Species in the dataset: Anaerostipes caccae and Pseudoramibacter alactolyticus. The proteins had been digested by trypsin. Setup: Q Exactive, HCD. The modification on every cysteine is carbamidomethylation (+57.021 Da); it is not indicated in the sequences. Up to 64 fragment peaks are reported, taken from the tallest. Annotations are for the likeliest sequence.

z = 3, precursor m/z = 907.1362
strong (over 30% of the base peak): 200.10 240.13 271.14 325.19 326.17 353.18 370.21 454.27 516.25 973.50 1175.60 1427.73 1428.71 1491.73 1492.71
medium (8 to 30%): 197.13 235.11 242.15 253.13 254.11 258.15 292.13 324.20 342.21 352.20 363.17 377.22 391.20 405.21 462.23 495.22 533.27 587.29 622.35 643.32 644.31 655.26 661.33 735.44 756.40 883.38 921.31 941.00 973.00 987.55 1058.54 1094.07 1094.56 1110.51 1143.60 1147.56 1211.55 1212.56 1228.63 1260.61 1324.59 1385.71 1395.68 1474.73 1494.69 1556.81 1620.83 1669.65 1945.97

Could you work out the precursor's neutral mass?
2718.387 Da [(m/z − 1.00728) × 3].

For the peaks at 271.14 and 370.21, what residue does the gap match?
The two peaks differ by 99.07; this matches valine (V), residue mass 99.07.

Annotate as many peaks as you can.
495.22 y5
655.26 y6
883.38 y8
1110.51 y10
1211.55 y11
1395.68 y13
1492.71 y14
1620.83 y15
1945.97 y18
973.50 y18²⁺
1058.54 y20²⁺
1094.07 y21²⁺
1175.60 y22²⁺
200.10 b2
271.14 b3
370.21 b4
533.27 b5
661.33 b7
1428.71 y14-CH4SO
1474.73 y14-H2O
1556.81 y15-CH4SO
1143.60 y22-CH4SO²⁺
253.13 b3-H2O
254.11 b3-NH3
352.20 b4-H2O
353.18 b4-NH3
516.25 b5-NH3
587.29 b6-NH3
643.32 b7-H2O
644.31 b7-NH3
756.40 b8-H2O
342.21 a4
197.13 internal PV
235.11 internal YA
240.13 internal EK-H2O
242.15 internal AAV
258.15 internal EK
292.13 internal YAG
405.21 internal AAVY
454.27 internal PVEK
622.35 internal PVEKPA
1212.56 y11 M+1

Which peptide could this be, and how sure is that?
QAAVYAGIPVEKPALTLNN(deam)LCGSGM(ox)K
Match confidence: 85%
Also possible: QAAVYAGIPVEKPALTLN(deam)NLCGSGM(ox)K, probability 15%
The doubt is over which residue is modified.

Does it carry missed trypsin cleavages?
None present.